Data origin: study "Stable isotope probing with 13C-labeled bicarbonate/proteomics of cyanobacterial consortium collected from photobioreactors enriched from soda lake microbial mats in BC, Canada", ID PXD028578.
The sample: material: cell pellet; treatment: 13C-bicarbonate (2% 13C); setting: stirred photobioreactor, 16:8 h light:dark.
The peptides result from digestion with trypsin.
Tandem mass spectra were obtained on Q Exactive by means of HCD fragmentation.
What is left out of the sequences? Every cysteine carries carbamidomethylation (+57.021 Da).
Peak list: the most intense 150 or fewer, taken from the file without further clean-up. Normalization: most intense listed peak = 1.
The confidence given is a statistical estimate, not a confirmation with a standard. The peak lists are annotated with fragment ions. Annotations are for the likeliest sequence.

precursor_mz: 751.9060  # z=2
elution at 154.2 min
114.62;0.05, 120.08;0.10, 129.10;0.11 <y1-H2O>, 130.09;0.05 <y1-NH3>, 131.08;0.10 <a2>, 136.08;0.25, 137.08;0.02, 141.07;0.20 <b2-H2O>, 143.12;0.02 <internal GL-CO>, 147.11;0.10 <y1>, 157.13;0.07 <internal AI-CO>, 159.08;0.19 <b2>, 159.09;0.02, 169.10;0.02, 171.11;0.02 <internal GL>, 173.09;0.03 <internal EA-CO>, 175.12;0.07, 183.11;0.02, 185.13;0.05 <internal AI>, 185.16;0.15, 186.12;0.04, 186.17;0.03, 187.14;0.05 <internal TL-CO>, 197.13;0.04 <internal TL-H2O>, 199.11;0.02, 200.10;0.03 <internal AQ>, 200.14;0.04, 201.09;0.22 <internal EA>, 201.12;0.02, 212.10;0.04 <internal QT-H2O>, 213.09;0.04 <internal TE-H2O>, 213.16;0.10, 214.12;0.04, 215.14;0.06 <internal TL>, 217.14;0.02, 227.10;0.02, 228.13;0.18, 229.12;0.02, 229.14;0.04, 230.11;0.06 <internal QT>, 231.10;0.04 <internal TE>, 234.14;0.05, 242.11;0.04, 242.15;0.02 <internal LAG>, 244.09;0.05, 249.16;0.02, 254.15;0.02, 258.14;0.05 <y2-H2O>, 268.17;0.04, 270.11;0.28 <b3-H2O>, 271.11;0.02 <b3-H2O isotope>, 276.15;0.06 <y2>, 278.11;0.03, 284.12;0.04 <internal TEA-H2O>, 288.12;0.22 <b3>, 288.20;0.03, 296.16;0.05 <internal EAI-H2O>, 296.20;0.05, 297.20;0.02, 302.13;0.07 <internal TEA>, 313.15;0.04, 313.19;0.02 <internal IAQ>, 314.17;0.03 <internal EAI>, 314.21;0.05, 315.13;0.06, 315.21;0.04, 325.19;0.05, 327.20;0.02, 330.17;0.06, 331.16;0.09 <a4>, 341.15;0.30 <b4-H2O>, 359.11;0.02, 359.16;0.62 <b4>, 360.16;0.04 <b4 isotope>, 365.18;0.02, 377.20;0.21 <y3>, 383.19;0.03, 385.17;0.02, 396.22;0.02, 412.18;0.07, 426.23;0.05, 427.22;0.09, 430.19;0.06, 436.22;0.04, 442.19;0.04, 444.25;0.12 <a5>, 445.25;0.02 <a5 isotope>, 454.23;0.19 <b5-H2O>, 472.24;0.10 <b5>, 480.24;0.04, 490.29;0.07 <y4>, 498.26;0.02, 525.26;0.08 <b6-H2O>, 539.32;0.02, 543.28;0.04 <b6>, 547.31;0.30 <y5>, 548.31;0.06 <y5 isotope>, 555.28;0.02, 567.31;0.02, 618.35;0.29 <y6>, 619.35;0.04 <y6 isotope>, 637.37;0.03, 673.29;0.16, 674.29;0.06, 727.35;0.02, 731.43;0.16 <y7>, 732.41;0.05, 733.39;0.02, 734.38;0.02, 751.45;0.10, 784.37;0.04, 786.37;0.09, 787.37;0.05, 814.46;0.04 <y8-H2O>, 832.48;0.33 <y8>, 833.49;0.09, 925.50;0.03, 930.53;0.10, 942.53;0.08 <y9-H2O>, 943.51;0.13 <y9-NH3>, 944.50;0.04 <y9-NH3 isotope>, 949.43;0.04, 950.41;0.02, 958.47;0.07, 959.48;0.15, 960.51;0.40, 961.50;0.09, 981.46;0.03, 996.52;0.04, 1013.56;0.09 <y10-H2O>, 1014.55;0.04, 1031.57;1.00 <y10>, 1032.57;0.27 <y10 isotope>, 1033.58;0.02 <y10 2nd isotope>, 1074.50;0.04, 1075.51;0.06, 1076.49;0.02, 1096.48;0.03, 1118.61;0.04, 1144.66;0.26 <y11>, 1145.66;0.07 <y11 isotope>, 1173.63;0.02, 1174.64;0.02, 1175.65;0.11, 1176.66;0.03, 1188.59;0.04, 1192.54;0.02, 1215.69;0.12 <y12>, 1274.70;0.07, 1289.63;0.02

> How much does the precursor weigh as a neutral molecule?
1501.797 Da, from (m/z − 1.00728) × 2.

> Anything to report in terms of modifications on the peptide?
Nope.

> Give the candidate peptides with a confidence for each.
GTEAIAQTLAGLTEK
Probability: 99%
Alternative assignments: n/a

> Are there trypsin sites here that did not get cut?
Missed sites: 0.

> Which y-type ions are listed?
y1, y2, y3, y4, y5, y6, y7, y8, y10, y11 and y12.

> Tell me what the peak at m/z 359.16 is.
The peak at m/z 359.16 is assigned to b4, which represents the first 4 residues (GTEA), charge 1+.

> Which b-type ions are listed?
b2, b3, b4, b5 and b6.